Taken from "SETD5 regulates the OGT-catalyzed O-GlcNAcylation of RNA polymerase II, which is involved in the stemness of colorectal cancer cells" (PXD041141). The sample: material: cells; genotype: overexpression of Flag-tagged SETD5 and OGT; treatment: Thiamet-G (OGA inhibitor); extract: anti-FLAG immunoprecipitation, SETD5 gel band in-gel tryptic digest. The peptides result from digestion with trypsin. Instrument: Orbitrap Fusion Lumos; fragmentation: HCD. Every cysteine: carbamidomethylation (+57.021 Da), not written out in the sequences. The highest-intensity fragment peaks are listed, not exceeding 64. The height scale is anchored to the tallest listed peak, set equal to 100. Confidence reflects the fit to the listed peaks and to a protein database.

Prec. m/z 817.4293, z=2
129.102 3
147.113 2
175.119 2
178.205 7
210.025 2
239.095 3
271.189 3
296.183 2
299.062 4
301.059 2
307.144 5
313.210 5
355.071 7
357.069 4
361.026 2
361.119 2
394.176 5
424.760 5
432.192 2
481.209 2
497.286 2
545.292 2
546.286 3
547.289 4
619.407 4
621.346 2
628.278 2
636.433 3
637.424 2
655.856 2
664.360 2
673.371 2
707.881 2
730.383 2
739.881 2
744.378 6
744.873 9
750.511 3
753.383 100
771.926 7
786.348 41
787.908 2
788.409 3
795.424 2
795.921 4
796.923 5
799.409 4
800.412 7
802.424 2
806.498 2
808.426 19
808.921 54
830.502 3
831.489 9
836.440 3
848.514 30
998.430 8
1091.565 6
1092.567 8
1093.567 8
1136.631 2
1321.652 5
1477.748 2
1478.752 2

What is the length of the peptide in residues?
14 residues long.

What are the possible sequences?
1) RRPLLPDGTFSSCK, 99%

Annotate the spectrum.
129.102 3 y1-H2O
147.113 2 y1
175.119 2 n/a
178.205 7 n/a
210.025 2 n/a
239.095 3 n/a
271.189 3 n/a
296.183 2 b2-NH3
299.062 4 n/a
301.059 2 n/a
307.144 5 y2
313.210 5 b2
355.071 7 n/a
357.069 4 n/a
361.026 2 n/a
361.119 2 n/a
394.176 5 y3
424.760 5 b7²⁺
432.192 2 n/a
481.209 2 y4
497.286 2 n/a
545.292 2 n/a
546.286 3 n/a
547.289 4 n/a
619.407 4 b5-NH3
621.346 2 n/a
628.278 2 y5
636.433 3 b5
637.424 2 n/a
655.856 2 n/a
664.360 2 b12²⁺
673.371 2 n/a
707.881 2 n/a
730.383 2 n/a
739.881 2 n/a
744.378 6 b13²⁺
744.873 9 b13²⁺+i
750.511 3 n/a
753.383 100 n/a
771.926 7 n/a
786.348 41 y7
787.908 2 n/a
788.409 3 n/a
795.424 2 n/a
795.921 4 n/a
796.923 5 n/a
799.409 4 n/a
800.412 7 n/a
802.424 2 n/a
806.498 2 n/a
808.426 19 precursor-H2O²⁺
808.921 54 precursor-NH3²⁺
830.502 3 b7-H2O
831.489 9 b7-NH3
836.440 3 n/a
848.514 30 b7
998.430 8 y9
1091.565 6 n/a
1092.567 8 n/a
1093.567 8 n/a
1136.631 2 b10-NH3
1321.652 5 y12
1477.748 2 y13
1478.752 2 y13+i

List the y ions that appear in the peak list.
y1, y2, y3, y4, y5, y7, y9, y12 and y13.

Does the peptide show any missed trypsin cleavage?
Count: 1. Location: after R1.

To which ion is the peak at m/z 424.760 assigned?
The peak at m/z 424.760 is b7²⁺: the first 7 residues (RRPLLPD), charge 2+.

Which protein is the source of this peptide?
Histone-lysine N-methyltransferase SETD5 (SETD5, Q9C0A6), residues 768 to 781.